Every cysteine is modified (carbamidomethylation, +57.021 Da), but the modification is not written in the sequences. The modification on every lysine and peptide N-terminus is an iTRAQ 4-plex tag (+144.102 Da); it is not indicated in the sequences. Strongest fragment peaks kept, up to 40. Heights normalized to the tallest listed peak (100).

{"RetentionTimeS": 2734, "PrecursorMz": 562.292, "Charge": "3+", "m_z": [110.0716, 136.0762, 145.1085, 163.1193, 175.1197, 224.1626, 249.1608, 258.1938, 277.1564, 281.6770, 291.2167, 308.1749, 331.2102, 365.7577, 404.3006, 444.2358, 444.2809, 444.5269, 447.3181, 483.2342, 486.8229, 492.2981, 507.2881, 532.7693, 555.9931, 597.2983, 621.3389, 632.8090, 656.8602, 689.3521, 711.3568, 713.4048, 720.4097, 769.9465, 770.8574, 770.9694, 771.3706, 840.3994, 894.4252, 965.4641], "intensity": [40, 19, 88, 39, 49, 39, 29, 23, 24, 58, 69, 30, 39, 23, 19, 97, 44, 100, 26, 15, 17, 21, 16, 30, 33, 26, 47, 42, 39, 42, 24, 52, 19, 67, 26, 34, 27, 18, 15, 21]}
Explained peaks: immonium Y at 136.0762; whole tag at 145.1085; y2^2 at 224.1626; y3^2 at 281.6770; y1 at 291.2167; b1 at 308.1749; y2 at 447.3181; y7^2 at 483.2342; b3 at 492.2981; y8^2 at 532.7693; b4 at 621.3389; y10^2 at 632.8090; y11^2 at 689.3521; b5 at 720.4097; y6 at 894.4252; y7 at 965.4641
First choice: YLAEVACGDDRK
Match confidence: 99%
Lower-ranked matches: n/a
Elemental formula: C66[13C]6H117N19[15N]2O23S | Theoretical neutral mass: 1683.8494 Da | Bonds covered: 9 of 11 | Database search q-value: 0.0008 | Neutral mass: 1683.854 Da | Residues whose order the peaks leave open: C7-D9

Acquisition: Taxonomy: Homo sapiens. Sample details: strain: HCT116; material: cells; health: colorectal cancer; itraq mix: metastatic clone (116, 117) vs non-metastatic parent clone (114, 115). Enzymatic digestion was performed using trypsin. Spectra from LTQ Orbitrap Velos.